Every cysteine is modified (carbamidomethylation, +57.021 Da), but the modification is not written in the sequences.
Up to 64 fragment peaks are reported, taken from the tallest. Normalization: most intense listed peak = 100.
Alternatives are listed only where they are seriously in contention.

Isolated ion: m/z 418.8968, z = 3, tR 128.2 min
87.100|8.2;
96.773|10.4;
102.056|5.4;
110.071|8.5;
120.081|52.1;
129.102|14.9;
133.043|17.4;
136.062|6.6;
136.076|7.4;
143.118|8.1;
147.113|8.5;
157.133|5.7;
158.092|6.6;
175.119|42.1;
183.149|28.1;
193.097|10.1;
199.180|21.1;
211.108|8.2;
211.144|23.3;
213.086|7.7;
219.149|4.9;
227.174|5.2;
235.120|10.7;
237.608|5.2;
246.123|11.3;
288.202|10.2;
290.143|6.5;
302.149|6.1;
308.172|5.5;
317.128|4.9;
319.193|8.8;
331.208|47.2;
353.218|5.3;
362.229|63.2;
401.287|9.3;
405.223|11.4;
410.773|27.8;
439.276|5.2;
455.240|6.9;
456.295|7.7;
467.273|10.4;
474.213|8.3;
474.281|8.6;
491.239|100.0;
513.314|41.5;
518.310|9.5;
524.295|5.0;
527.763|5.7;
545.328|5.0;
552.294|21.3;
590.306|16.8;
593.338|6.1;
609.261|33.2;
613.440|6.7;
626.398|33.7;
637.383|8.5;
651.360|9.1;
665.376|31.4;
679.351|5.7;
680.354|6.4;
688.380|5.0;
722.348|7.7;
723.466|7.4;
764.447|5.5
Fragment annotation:
imm. H	110.071
imm. F	120.081
imm. C(cam)	133.043
y(1)-NH3	158.092
y(1)	175.119
a(2)	183.149
b(2)	211.144
internal-PH	235.120
y(4)-NH3++	237.608
y(4)++	246.123
internal-HGL	308.172
internal-VCG	317.128
y(3)	331.208
b(4)	405.223
internal-HGLF	455.240
y(4)-NH3	474.213
y(4)	491.239
b(5)	518.310
internal-PHGLF	552.294
y(5)	590.306
a(6)	637.383
internal-PHGLFV	651.360
b(6)	665.376
b(7)	764.447
ID: IPHGLFVCGVR - near certain, 99%
Modified residues: only the fixed ones | Chemical formula: C57H91N17O13S | Calculated monoisotopic mass: 1253.6703 Da | Mass error: -1.4 ppm | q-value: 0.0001 | Precursor neutral mass: 1253.669 Da

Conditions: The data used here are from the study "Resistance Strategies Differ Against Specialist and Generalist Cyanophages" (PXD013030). Experimental condition: organism: Synechococcus; treatment: cyanophage infection. Digest: trypsin. MS2 spectra: HCD, acquired on Q Exactive.